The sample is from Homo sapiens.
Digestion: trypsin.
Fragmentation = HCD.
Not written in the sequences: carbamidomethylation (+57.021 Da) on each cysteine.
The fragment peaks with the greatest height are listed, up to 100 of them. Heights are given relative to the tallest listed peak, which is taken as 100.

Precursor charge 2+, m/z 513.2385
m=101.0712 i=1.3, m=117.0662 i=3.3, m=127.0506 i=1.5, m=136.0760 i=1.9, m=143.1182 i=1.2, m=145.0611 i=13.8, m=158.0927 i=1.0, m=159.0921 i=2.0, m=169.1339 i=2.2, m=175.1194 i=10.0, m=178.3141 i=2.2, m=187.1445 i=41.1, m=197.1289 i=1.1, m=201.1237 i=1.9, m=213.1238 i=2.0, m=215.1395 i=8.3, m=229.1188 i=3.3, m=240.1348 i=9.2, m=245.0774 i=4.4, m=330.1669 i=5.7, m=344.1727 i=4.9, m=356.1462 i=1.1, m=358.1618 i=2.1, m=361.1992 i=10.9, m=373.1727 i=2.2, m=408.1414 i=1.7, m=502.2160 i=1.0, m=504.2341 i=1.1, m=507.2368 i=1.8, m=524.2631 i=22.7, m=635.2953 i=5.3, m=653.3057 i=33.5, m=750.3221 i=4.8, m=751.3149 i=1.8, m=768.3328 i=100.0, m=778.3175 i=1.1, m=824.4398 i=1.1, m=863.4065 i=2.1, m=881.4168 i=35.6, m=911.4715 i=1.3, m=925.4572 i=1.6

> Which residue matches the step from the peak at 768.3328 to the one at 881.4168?
The spacing of 113.0840 matches leucine or isoleucine (L/I), whose residue mass is 113.0841.

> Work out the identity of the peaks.
175.1194 y1 +R; 361.1992 y2 +W; 524.2631 y3 +Y; 653.3057 y4 +E; 768.3328 y5 +D; 881.4168 y6 +L; 145.0611 b1 +(+43.01)-T; 373.1727 b3 +LD; 502.2160 b4 +E; 158.0927 y1-NH3; 344.1727 y2-NH3; 507.2368 y3-NH3; 635.2953 y4-H2O; 750.3221 y5-H2O; 863.4065 y6-H2O; 240.1348 b2-H2O; 117.0662 a1; 504.2341 precursor-H2O++; 201.1237 int LD-CO; 229.1188 int LD; 245.0774 int DE; 358.1618 int LDE; 408.1414 int DEY; 136.0760 Imm-Y; 159.0921 Imm-W

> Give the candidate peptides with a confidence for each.
1) (+43.01)-TLDEYWR (85%)

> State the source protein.
Uromodulin (UMOD, P07911), residues 179 to 185.

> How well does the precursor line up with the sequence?
theoretical_mz=513.2380; error=+1.0 ppm.

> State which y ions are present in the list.
y1, y2, y3, y4, y5 and y6.